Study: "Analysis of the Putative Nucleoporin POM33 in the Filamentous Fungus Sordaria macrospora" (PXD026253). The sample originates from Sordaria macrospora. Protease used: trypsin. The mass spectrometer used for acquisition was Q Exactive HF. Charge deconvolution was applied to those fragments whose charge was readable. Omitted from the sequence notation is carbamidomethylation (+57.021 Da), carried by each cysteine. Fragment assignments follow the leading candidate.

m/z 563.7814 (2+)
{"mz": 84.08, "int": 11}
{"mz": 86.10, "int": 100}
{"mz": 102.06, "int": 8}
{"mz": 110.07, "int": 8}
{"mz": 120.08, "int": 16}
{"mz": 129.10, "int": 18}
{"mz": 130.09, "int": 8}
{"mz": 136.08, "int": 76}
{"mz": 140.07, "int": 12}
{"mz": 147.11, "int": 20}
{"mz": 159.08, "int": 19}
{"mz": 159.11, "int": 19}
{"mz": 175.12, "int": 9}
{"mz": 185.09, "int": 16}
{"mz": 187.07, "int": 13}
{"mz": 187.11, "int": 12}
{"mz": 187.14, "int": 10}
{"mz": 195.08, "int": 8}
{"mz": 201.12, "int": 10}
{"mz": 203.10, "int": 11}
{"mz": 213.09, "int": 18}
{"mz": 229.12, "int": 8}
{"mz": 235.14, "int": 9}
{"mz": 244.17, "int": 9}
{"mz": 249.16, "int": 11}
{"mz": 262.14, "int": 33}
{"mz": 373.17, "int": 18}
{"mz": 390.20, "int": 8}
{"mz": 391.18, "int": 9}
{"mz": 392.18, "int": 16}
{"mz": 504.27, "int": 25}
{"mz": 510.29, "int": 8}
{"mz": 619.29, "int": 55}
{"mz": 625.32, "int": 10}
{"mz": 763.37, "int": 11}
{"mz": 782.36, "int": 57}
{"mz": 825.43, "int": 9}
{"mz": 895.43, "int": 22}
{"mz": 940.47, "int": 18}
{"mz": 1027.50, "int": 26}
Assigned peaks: 147.11 (y1 +K), 510.29 (y4 +SYI), 625.32 (y5 +D), 825.43 (y7 +SI), 940.47 (y8 +D), 1027.50 (y9 +S), 187.11 (b2 +VS), 129.10 (y1-H2O), 130.09 (y1-NH3), 159.11 (a2), 84.08 (Imm-K-NH3), 86.10 (Imm-L/I), 136.08 (Imm-Y)
Proposed peptide: VSDSIDSYIK
Confidence: good
Elemental formula: C49H79N11O19
Calculated mass: 1125.5554 Da
Explained intensity: 43%
Backbone bonds with an ion: 6 of 9
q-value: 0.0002
From protein: Clathrin heavy chain (SMACR_05963, A0A8S8ZQY1)
Position in protein: 1129-1138
Residues whose order the peaks leave open: S4-I5, S7-I9